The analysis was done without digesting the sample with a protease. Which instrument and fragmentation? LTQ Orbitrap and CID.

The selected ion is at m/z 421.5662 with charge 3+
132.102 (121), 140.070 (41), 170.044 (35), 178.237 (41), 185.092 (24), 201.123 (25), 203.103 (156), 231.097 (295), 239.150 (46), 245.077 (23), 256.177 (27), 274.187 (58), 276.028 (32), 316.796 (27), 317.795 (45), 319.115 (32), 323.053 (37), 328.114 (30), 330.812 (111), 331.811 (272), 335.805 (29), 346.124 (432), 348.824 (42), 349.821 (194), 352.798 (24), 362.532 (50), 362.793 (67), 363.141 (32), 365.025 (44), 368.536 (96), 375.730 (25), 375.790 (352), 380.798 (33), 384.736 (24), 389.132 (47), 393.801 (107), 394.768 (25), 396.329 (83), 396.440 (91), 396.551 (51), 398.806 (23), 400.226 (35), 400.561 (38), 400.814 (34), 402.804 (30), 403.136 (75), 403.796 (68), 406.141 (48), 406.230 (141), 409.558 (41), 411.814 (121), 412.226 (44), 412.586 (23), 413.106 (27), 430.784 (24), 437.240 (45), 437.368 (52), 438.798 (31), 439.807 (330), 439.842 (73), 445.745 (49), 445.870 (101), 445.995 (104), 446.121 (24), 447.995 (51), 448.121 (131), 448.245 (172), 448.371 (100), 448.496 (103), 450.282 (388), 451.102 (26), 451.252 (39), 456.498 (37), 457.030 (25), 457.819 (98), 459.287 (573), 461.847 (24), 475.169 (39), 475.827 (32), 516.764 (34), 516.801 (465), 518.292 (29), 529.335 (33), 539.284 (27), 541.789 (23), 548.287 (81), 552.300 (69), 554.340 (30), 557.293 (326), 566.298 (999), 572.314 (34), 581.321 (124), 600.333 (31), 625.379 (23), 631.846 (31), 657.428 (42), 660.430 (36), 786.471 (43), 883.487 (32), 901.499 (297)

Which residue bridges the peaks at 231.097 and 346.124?
The observed gap, 115.027, agrees with the residue mass of aspartate (D), 115.027.

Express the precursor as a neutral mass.
By the relation M = (m/z − 1.00728) × 3, M is 1261.677 Da.

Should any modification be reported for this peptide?
No, none to report.

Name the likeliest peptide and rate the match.
TEDEKSKLTVL (secure, 99%)

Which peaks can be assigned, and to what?
132.10 y(1)
201.12 int. TV
203.10 a(2)
231.10 b(2)
245.08 int. ED
328.11 b(3)-H2O
346.12 b(3)
394.77 y(7)^2
450.28 y(8)-H2O^2
459.29 y(8)^2
475.17 b(4)
516.76 b(9)^2
516.80 y(9)^2
557.29 b(10)-H2O^2
566.30 b(10)^2
572.31 y(10)-H2O^2
581.32 y(10)^2
631.85 prec^2
660.43 y(6)

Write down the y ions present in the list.
y1, y6, y7, y8, y9 and y10.

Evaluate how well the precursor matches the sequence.
Against the calculated m/z of 421.5661, the error is +0.2 ppm.

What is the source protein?
Optineurin (OPTN, Q96CV9), residues 379 to 389.

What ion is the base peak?
The ion b(10)^2 gives the peak at m/z 566.298; it corresponds to the first 10 residues (TEDEKSKLTV), charge 2+.